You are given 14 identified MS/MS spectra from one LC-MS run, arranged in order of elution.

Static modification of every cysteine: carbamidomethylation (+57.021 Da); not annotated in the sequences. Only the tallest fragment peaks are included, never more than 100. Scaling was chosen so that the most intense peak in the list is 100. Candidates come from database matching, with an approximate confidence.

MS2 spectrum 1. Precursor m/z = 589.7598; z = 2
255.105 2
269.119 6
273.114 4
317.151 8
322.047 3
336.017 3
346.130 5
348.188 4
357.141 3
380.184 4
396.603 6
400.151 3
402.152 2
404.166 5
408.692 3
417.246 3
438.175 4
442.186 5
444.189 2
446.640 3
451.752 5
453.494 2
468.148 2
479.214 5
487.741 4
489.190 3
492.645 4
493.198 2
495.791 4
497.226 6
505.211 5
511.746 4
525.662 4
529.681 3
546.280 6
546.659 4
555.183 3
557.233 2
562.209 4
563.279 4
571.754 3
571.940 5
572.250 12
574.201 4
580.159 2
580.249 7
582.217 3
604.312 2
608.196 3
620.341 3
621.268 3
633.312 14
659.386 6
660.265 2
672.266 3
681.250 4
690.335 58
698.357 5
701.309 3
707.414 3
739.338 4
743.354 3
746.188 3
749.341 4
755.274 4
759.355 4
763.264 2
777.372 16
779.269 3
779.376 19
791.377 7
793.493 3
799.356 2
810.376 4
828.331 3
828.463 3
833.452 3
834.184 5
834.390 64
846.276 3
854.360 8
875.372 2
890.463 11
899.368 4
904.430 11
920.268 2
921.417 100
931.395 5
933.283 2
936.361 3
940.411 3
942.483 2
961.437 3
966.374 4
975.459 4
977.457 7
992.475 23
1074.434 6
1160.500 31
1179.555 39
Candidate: GEASGSGSELER (firm, 99%)
Molecular formula: C45H75N15O22; Precursor neutral mass: 1177.505 Da
Peak labels: [(921.417, "y_9"), (834.390, "y_8"), (690.335, "y_6"), (992.475, "y_10"), (777.372, "y_7"), (633.312, "y_5"), (546.280, "y_4"), (380.184, "y_7-18^2"), (759.355, "y_7-18"), (408.692, "y_8-18^2"), (489.190, "b_6"), (417.246, "y_3"), (402.152, "b_5"), (875.372, "b_10")]

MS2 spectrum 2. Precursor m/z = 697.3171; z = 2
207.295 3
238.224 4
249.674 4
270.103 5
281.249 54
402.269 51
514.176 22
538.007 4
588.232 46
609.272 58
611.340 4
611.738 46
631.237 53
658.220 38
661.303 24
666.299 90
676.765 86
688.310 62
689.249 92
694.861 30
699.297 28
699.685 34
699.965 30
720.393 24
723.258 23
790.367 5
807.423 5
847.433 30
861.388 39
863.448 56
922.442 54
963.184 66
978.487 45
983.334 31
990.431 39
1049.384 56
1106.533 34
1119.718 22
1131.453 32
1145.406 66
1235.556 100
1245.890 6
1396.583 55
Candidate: GTEENGSTTDGVVK (good, 90%)
Molecular formula: C55H92N16O26; Precursor neutral mass: 1392.620 Da
Peak labels: [(1235.556, "y_12"), (688.310, "parent-18^2"), (863.448, "y_9"), (1049.384, "b_11"), (402.269, "y_4"), (588.232, "b_6"), (658.220, "b_7-17"), (1106.533, "y_11"), (1131.453, "b_12-17"), (514.176, "b_5-17")]

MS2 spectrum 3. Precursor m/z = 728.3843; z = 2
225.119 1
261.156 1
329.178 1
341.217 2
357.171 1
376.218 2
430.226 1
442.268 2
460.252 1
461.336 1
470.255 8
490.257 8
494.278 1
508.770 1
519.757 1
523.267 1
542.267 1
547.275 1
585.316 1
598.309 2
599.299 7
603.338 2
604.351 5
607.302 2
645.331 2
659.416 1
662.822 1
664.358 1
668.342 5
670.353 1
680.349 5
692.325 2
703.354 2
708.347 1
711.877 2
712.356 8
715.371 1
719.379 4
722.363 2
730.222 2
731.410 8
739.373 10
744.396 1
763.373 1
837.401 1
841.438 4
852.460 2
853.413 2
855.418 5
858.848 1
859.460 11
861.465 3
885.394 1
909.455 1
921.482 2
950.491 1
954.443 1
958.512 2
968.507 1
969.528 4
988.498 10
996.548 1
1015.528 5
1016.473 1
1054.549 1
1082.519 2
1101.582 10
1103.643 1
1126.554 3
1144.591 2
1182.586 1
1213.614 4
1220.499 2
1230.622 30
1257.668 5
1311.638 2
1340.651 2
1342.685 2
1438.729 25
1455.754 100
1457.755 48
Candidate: QAIQYLAAHSPTR (good, 90%)
Molecular formula: C64H102N20O19; Precursor neutral mass: 1454.754 Da
Peak labels: [(1455.754, "parent"), (859.460, "b_8"), (739.373, "y_7"), (490.257, "b_9-17^2"), (1015.528, "y_9"), (668.342, "y_6"), (719.379, "parent-18^2"), (841.438, "b_8-18"), (1126.554, "y_10-17"), (722.363, "y_7-17"), (852.460, "y_8"), (460.252, "y_4"), (664.358, "y_12^2")]
Likely also present: VQELEQQLNQTK (2+, m/z 729.38): b_3 357.171, y_3 376.218, b_4 470.255, b_5 599.299, y_5 603.338, b_7 855.418, y_8 988.498, y_9 1101.582, y_10 1230.622, b_11 1311.638

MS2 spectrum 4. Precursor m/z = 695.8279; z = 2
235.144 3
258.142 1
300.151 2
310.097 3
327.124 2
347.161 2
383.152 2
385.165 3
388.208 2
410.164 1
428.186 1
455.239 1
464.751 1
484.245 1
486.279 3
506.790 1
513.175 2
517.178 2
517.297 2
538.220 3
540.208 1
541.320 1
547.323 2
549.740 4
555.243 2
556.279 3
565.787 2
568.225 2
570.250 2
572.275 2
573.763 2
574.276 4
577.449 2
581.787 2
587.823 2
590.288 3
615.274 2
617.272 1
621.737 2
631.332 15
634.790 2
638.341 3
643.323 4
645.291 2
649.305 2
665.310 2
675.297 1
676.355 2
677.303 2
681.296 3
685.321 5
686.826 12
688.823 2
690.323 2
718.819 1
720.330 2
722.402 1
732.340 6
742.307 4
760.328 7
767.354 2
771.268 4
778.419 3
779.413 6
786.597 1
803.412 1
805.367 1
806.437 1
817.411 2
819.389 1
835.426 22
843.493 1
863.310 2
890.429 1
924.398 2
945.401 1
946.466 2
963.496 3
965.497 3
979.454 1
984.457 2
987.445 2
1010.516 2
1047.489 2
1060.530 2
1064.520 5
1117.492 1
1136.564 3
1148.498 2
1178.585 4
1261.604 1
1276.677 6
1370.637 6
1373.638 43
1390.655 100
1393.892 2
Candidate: DPNTQGFGGIEQK (firm, 99%)
Molecular formula: C59H91N17O22; Precursor neutral mass: 1389.641 Da
Peak labels: [(1390.655, "parent"), (835.426, "y_8"), (631.332, "y_6"), (686.826, "parent-18^2"), (760.328, "b_7"), (1064.520, "y_10"), (1178.585, "y_11"), (742.307, "b_7-18"), (963.496, "y_9"), (778.419, "y_7"), (538.220, "b_5-18"), (987.445, "b_10"), (327.124, "b_3"), (946.466, "y_9-17"), (517.297, "y_4"), (817.411, "y_8-18"), (258.142, "y_2-17"), (428.186, "b_4"), (410.164, "b_4-18")]

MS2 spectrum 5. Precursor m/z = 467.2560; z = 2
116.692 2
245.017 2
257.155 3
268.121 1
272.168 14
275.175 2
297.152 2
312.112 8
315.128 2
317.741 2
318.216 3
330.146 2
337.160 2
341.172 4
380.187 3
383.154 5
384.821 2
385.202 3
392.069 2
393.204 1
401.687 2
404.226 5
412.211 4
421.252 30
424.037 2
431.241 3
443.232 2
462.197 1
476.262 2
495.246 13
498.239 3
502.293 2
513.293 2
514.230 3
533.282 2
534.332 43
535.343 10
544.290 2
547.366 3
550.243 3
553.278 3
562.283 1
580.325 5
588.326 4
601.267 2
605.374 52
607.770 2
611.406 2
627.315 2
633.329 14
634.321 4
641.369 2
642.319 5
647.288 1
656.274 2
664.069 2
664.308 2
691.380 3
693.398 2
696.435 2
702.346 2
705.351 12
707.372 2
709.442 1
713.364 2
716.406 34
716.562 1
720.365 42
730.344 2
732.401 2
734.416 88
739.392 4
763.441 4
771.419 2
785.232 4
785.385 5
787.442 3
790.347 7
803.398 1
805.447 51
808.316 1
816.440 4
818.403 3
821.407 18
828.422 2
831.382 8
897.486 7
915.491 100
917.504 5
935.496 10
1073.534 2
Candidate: QAEALFVR (firm, 99%)
Molecular formula: C42H68N12O12; Precursor neutral mass: 932.497 Da
Peak labels: [(734.416, "y_6"), (605.374, "y_5"), (805.447, "y_7"), (534.332, "y_4"), (716.406, "y_6-18"), (421.252, "y_3"), (495.246, "b_5-18"), (312.112, "b_3-17"), (642.319, "b_6-18"), (404.226, "y_3-17"), (383.154, "b_4-17"), (787.442, "y_7-18"), (385.202, "internal AEAL"), (257.155, "y_2-17")]

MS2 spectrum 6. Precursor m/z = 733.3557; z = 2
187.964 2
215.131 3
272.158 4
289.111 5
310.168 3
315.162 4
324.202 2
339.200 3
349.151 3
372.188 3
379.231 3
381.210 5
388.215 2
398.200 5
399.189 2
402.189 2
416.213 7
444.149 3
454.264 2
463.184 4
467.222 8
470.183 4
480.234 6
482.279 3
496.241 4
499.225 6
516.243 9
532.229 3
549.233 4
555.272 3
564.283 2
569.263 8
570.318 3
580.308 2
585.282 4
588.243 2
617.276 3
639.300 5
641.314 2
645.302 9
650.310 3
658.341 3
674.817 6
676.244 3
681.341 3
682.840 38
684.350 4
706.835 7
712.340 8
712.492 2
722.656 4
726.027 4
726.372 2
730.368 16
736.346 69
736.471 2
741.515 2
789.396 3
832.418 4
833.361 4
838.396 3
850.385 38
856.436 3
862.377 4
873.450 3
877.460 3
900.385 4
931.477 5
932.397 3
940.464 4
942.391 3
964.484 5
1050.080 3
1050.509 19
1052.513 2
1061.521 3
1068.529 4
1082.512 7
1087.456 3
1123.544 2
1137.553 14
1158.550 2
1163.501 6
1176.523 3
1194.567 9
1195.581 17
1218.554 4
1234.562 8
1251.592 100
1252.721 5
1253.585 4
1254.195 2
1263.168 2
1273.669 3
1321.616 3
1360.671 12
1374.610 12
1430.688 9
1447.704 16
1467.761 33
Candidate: TLGGSSINPEEAYK (firm, 99%)
Molecular formula: C63H100N16O24; Precursor neutral mass: 1464.697 Da
Peak labels: [(1251.592, "y_12"), (736.346, "y_6"), (682.840, "y_13^2"), (850.385, "y_7"), (1050.509, "y_9"), (730.368, "b_8"), (1137.553, "y_10"), (1194.567, "y_11"), (1234.562, "y_12-17"), (416.213, "b_5"), (398.200, "b_5-18"), (639.300, "y_5"), (381.210, "y_3"), (833.361, "y_7-17"), (272.158, "b_3")]

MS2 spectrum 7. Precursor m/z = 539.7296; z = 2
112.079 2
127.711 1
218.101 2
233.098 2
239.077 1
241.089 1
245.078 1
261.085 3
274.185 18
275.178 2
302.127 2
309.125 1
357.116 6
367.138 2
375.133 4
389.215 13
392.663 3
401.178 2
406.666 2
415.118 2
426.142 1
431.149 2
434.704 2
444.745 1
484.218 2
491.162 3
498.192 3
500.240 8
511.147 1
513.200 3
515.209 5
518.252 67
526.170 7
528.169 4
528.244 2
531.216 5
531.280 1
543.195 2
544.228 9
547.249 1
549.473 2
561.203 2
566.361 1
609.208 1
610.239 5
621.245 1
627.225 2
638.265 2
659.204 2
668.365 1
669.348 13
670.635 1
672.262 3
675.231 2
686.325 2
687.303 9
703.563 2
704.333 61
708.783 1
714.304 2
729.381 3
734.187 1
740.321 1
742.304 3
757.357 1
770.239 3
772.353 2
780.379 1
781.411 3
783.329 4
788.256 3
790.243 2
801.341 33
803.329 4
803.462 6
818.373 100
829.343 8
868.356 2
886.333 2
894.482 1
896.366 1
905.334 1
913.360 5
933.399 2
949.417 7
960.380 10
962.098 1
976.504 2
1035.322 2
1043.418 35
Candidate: EMNWEDVR (firm, 99%)
Molecular formula: C45H67N13O16S; Precursor neutral mass: 1077.445 Da
Peak labels: [(818.373, "y_6"), (518.252, "y_4"), (704.333, "y_5"), (801.341, "y_6-17"), (274.185, "y_2"), (389.215, "y_3"), (687.303, "y_5-17"), (500.240, "y_4-18"), (949.417, "y_7"), (357.116, "b_3-18"), (531.216, "parent-17^2"), (375.133, "b_3"), (788.256, "b_6-17"), (261.085, "b_2"), (886.333, "b_7-18"), (686.325, "y_5-18"), (401.178, "y_6-17^2"), (233.098, "a_2"), (543.195, "b_4-18"), (561.203, "b_4")]

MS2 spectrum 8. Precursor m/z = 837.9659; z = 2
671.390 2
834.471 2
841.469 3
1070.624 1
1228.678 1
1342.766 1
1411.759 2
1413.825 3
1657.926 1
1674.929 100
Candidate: YVAISATKPGGVLEAAK (good, 90%)
Molecular formula: C76H127N19O23; Precursor neutral mass: 1673.917 Da
Peak labels: [(841.469, "y_9"), (671.390, "y_14^2"), (834.471, "b_8"), (1070.624, "y_11"), (1228.678, "y_13")]

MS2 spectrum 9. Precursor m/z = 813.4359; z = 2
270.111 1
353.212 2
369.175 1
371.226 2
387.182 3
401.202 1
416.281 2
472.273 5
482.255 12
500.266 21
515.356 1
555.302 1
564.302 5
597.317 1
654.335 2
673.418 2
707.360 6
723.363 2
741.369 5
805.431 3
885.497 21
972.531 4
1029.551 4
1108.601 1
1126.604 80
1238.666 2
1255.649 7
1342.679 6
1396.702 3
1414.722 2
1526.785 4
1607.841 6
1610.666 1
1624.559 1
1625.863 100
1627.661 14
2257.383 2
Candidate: VLASEPGSPDGTVAVVK (firm, 99%)
Molecular formula: C71H120N18O25; Precursor neutral mass: 1624.857 Da
Peak labels: [(1625.863, "parent"), (1126.604, "y_12"), (885.497, "y_9"), (500.266, "b_5"), (482.255, "b_5-18"), (1255.649, "y_13"), (1342.679, "y_14"), (707.360, "y_15^2"), (741.369, "b_8"), (472.273, "a_5"), (1029.551, "y_11"), (1526.785, "y_16"), (972.531, "y_10"), (1396.702, "y_15-17"), (371.226, "b_4"), (353.212, "b_4-18"), (673.418, "y_7"), (416.281, "y_4"), (723.363, "b_8-18"), (654.335, "b_7"), (515.356, "y_5"), (555.302, "y_12-17^2"), (597.317, "b_6"), (1108.601, "y_12-18"), (401.202, "internal LASE")]

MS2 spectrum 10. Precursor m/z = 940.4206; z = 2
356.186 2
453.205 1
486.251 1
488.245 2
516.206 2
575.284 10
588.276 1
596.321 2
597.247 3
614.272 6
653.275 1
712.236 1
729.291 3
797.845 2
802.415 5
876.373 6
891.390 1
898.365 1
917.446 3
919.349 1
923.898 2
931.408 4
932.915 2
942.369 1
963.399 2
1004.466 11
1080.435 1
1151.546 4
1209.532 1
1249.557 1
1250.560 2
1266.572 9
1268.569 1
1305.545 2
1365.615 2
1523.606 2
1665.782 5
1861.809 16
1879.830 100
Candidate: VDADNVDFSDNISGQQR (firm, 99%)
Molecular formula: C76H118N24O32; Precursor neutral mass: 1878.827 Da
Peak labels: [(1879.830, "parent"), (1004.466, "y_9"), (575.284, "y_5"), (1266.572, "y_11"), (876.373, "b_8"), (614.272, "b_6"), (802.415, "y_7"), (1151.546, "y_10"), (931.408, "parent-18^2"), (597.247, "b_6-17"), (917.446, "y_8"), (729.291, "b_7"), (1305.545, "b_12"), (1365.615, "y_12"), (488.245, "y_4"), (797.845, "y_14^2"), (963.399, "b_9"), (1250.560, "y_11-17 iso1"), (1249.557, "y_11-17")]

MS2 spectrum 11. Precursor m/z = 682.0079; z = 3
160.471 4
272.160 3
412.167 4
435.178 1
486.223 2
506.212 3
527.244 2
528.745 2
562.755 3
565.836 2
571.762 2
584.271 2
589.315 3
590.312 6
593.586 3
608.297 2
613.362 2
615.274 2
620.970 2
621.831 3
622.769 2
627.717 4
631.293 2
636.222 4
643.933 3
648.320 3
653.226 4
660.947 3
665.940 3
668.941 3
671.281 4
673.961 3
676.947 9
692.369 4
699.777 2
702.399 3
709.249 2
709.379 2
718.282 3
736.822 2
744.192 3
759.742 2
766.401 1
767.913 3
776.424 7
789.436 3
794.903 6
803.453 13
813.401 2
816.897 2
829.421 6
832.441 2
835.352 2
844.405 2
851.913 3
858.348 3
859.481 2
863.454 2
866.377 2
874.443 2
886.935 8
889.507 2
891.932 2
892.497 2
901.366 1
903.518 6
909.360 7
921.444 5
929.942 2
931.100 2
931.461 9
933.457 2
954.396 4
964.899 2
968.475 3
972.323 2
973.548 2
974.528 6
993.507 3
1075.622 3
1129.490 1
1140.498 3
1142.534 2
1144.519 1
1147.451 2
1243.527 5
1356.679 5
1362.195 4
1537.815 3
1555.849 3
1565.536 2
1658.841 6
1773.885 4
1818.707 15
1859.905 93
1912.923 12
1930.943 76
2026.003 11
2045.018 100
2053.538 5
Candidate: IASDAGNHGFTAVTIDVLDK (good, 90%)
Molecular formula: C89H142N24O31; Precursor neutral mass: 2043.002 Da
Peak labels: [(1859.905, "y_18"), (1930.943, "y_19"), (803.453, "y_7"), (1912.923, "y_19-18"), (886.935, "y_17^2"), (829.421, "y_16^2"), (921.444, "y_18-18^2"), (702.399, "y_6"), (589.315, "y_5"), (272.160, "b_3"), (562.755, "b_12-18^2"), (527.244, "b_11-18^2"), (973.548, "y_9"), (571.762, "b_12^2"), (1142.534, "b_12")]

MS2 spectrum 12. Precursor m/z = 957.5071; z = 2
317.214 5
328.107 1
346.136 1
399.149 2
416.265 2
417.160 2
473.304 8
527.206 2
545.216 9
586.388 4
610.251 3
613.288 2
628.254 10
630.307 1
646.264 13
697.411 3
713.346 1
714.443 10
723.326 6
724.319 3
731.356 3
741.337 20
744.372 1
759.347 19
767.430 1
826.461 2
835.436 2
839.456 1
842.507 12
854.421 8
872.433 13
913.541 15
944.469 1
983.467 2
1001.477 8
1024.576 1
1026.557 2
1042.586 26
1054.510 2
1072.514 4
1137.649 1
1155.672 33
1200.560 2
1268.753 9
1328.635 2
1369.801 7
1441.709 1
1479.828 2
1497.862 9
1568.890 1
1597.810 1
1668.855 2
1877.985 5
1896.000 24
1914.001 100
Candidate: EDTAQTIIEAQQLGVAVK (firm, 99%)
Molecular formula: C82H140N22O30; Precursor neutral mass: 1913.000 Da
Peak labels: [(1914.001, "parent"), (1155.672, "y_11"), (1042.586, "y_10"), (741.337, "b_7-18"), (759.347, "b_7"), (913.541, "y_9"), (872.433, "b_8"), (646.264, "b_6"), (842.507, "y_8"), (628.254, "b_6-18"), (714.443, "y_7"), (1497.862, "y_14"), (545.216, "b_5"), (1268.753, "y_12"), (1001.477, "b_9"), (473.304, "y_5"), (854.421, "b_8-18"), (1369.801, "y_13"), (317.214, "y_3"), (1072.514, "b_10"), (586.388, "y_6"), (731.356, "a_7"), (697.411, "y_7-17"), (1668.855, "b_16"), (527.206, "b_5-18"), (417.160, "b_4"), (399.149, "b_4-18"), (1328.635, "b_12"), (826.461, "y_16-18^2"), (983.467, "b_9-18"), (1479.828, "y_14-18"), (1200.560, "b_11"), (1054.510, "b_10-18"), (1441.709, "b_13"), (1568.890, "y_15"), (1137.649, "y_11-18"), (1024.576, "y_10-18"), (1597.810, "b_15")]

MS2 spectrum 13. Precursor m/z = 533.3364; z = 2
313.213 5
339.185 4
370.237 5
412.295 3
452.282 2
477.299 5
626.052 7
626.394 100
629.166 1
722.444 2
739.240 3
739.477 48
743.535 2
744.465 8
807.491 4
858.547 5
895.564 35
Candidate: GLGVIPLQLR (good, 90%)
Molecular formula: C49H88N14O12; Precursor neutral mass: 1064.658 Da
Peak labels: [(626.394, "y_5"), (739.477, "y_6"), (895.564, "y_8"), (722.444, "y_6-17")]

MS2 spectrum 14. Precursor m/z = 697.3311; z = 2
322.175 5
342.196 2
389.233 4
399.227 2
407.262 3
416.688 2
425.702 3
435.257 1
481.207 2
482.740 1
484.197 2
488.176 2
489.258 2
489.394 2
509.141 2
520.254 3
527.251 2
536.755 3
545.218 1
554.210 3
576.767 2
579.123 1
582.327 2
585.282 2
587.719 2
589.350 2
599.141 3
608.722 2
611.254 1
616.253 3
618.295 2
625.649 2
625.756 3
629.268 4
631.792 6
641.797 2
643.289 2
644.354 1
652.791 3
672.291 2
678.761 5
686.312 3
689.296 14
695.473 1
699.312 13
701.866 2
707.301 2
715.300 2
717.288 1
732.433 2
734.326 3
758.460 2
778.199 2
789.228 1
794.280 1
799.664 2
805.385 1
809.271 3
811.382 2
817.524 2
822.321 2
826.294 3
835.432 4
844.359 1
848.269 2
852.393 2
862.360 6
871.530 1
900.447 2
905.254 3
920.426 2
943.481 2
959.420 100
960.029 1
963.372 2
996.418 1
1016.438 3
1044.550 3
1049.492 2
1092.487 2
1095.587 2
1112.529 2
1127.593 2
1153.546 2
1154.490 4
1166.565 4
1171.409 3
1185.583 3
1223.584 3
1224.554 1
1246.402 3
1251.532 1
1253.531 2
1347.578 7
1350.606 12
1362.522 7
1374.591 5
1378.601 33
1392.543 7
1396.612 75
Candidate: (-17.03)-QPLLPEDEWQR (firm, 99%)
Molecular formula: C63H92N16O20; Precursor neutral mass: 1392.648 Da
Peak labels: [(959.420, "y_7"), (862.360, "y_6"), (322.175, "b_3"), (536.755, "y_8^2"), (407.262, "a_4"), (1185.583, "y_9"), (618.295, "y_4"), (489.258, "y_3"), (435.257, "b_4"), (844.359, "y_6-18")]

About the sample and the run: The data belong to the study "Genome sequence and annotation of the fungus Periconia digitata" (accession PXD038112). The sample was taken from Periconia digitata. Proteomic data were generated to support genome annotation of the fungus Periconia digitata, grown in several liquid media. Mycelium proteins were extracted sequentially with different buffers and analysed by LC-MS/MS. Conditions of this sample: strain: Y3 (CNCM I-4278); material: mycelium. Protease for the digest: trypsin. Analysis was carried out on timsTOF Pro.